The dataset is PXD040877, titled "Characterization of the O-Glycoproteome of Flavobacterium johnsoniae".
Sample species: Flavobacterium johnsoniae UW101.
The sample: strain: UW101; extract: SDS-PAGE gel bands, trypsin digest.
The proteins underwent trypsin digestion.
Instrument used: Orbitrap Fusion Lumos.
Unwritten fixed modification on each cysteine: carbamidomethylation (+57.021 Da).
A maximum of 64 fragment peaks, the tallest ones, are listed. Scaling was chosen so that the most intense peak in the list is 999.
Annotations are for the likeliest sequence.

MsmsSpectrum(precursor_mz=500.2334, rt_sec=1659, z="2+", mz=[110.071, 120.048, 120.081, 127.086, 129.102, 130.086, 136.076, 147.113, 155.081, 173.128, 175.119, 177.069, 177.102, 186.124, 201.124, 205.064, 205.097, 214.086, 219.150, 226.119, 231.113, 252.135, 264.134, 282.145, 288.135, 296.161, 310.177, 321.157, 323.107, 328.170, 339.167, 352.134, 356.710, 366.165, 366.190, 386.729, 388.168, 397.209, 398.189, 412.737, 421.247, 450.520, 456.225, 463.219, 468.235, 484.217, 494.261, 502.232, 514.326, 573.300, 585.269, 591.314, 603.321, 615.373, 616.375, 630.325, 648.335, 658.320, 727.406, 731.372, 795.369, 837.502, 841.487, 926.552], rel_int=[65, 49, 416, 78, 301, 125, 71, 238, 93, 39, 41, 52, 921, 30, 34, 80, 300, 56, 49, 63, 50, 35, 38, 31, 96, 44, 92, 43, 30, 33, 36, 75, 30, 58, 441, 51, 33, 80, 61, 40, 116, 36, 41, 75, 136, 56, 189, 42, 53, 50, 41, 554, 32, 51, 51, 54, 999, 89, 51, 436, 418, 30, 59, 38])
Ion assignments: 147.113: y1; 310.177: y2; 397.209: y3; 494.261: y4; 591.314: y5; 296.161: y5^2+; 648.335: y6; 795.369: y7; 398.189: y7^2+; 205.097: b2; 352.134: b3; 129.102: y1-H2O; 130.086: y1-NH3; 573.300: y5-H2O; 630.325: y6-H2O; 731.372: y7-CH4SO; 366.190: y7-CH4SO^2+; 288.135: b3-CH4SO; 177.102: a2; 468.235: precursor-CH4SO^2+; 127.086: int. GP-CO; 155.081: int. GP; 177.069: int. M(ox)G-CO; 205.064: int. M(ox)G; 252.135: int. GPP; 264.134: int. PPS-H2O; 282.145: int. PPS; 339.167: int. GPPS; 120.081: F immonium; 136.076: Y immonium
Best hit: GFM(ox)GPPSYK
Confidence: 99%
Chemical formula: C46H66N10O13S | Theoretical neutral mass: 998.4532 Da | Error: -0.9 ppm | Share of listed intensity explained: 80% | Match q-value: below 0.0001 | Source protein: DUF2141 domain-containing protein (Fjoh_4915, A5FA53) | Protein positions: 111-119 | Taxon: Flavobacterium johnsoniae | Measured neutral mass: 998.452 Da